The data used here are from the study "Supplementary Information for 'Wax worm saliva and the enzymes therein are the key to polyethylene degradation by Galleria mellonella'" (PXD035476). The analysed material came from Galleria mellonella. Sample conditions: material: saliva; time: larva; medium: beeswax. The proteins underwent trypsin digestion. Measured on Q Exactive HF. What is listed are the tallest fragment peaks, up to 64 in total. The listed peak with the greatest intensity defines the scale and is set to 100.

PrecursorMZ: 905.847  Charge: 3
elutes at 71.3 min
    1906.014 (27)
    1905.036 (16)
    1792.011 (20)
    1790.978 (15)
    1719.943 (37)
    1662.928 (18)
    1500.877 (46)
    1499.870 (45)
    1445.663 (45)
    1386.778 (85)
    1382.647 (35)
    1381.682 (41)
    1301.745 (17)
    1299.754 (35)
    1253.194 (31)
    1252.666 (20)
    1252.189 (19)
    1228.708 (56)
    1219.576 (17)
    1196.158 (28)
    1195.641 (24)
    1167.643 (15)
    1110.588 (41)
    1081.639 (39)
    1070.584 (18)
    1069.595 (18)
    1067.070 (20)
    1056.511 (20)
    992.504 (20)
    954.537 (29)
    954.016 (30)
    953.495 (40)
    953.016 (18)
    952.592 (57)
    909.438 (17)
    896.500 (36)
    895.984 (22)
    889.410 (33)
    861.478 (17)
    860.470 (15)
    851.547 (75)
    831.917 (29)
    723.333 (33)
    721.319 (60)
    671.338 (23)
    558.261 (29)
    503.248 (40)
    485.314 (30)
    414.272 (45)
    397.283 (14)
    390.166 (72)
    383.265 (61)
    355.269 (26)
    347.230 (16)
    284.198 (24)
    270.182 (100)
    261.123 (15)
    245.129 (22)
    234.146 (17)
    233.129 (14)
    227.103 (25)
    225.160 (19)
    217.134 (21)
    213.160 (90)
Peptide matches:
- IVLGLSN(deam)INAGYLSAFETPLRPGALK | likely
- IVLGLSNIN(deam)AGYLSAFETPLRPGALK | unlikely
These differ only in where the modification sits.
Precursor neutral mass: 2714.519 Da
Fragment ions (top candidate): 213.160 (b2) | 270.182 (VLG internal) | 284.198 (LGL internal) | 355.269 (a4) | 383.265 (b4) | 485.314 (y5) | 851.547 (y8) | 860.470 (y16^2) | 895.984 (y17^2) | 952.592 (y9) | 953.016 (y18^2) | 1067.070 (y20^2) | 1081.639 (y10) | 1110.588 (y21^2) | 1195.641 (y23^2) | 1228.708 (y11) | 1252.189 (y24^2) | 1299.754 (y12) | 1386.778 (y13) | 1499.870 (y14) | 1500.877 (y14+i) | 1662.928 (y15) | 1719.943 (y16) | 1790.978 (y17) | 1905.036 (y18)